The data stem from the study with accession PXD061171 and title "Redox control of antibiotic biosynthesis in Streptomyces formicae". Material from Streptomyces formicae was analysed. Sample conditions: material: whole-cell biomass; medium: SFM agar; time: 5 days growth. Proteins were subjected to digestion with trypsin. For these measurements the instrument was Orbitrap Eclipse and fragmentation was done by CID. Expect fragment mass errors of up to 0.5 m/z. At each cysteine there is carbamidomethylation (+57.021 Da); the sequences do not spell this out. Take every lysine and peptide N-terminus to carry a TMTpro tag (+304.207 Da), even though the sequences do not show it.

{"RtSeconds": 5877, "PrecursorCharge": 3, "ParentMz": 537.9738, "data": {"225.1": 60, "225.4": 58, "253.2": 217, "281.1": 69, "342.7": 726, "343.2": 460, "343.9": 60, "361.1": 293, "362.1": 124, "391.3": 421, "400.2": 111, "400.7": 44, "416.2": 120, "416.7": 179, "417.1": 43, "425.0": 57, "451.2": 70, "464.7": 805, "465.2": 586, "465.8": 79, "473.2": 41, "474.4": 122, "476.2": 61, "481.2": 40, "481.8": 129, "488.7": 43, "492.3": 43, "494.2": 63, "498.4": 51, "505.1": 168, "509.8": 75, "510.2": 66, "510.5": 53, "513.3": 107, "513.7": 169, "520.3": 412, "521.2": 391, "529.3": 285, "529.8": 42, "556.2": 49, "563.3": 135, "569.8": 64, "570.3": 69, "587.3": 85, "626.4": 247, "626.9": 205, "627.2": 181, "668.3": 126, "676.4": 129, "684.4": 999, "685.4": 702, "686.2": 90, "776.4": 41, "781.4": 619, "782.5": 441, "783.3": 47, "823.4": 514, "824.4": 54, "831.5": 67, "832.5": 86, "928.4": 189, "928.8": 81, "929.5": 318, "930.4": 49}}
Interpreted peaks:
y6++ 342.7
y3+ 361.1
y7++ 416.7
b5++ 464.7
y4+ 474.4
b6++ 513.7
b7++ 569.8
y5+ 587.3
b8++ 626.4
b3+ 668.3
y6+ 684.4
b4+ 781.4
y7+ 831.5
b5+ 928.4
Hits:
* AYELFPILGER | 0.99
PTMs: only the fixed ones
Molecular formula: C70[13C]7H119N15[15N]2O20
Theoretical neutral mass: 1610.8993 Da
Precursor error: +0.2 ppm
Matched intensity: 37%
Bond coverage: 6 of 10
Neutral mass: 1610.900 Da
Order not shown by the fragments: A1-E3, G9-R11